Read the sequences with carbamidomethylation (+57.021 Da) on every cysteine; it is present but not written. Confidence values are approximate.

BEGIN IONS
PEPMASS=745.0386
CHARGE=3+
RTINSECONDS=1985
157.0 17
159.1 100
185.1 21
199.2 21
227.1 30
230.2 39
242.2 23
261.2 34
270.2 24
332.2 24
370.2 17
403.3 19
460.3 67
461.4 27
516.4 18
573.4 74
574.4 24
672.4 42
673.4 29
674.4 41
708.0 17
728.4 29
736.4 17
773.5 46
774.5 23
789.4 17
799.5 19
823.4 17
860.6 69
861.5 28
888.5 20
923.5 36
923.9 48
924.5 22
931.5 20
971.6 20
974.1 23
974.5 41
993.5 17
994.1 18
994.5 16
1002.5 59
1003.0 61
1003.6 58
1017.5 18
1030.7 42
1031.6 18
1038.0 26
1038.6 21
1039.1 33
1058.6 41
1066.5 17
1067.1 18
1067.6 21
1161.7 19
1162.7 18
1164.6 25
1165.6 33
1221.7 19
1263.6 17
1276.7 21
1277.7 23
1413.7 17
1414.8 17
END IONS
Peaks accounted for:
261.2,y2+
332.2,y3+
403.3,y4+
460.3,y5+
573.4,y6+
672.4,y7+
773.5,y8+
860.6,y9+
1030.7,y11+
1161.7,y12+
1276.7,y13+
1413.7,y14+
823.4,y16++
923.9,y18++
974.1,y19++
1002.5,y20++
1038.0,y21++
1066.5,y22++
159.1,b2+
230.2,b3+
993.5,y20-H2O++
370.2,b5-H2O+
461.4,y5+ M+1
574.4,y6+ M+1
774.5,y8+ M+1
861.5,y9+ M+1
1031.6,y11+ M+1
1162.7,y12+ M+1
1414.8,y14+ M+1
Candidates:
1. TGAGTSLTMHDMGLSTVIGAANK [0.99]
Mods: none | Precursor error: +2.7 ppm | Intensity explained: 52% | Bonds covered: 18 of 22 | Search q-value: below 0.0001 | From protein: Transcription initiation factor IIB (tfb, A9A3F1) | Precursor neutral mass: 2232.094 Da

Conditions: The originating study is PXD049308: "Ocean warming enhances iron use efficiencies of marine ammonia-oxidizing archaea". Organism(s): Nitrosopumilus maritimus SCM1. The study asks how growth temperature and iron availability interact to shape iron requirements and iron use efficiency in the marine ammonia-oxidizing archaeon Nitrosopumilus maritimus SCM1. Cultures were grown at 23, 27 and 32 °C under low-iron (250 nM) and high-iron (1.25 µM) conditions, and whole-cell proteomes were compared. Experimental condition: strain: SCM1; material: whole cells; medium: trace metal clean medium with 1 mM ammonia. The peptides come from proteins digested with trypsin. Instrument for these spectra: Orbitrap Fusion. Fragments were measured at unit resolution, so match them within 0.5 m/z.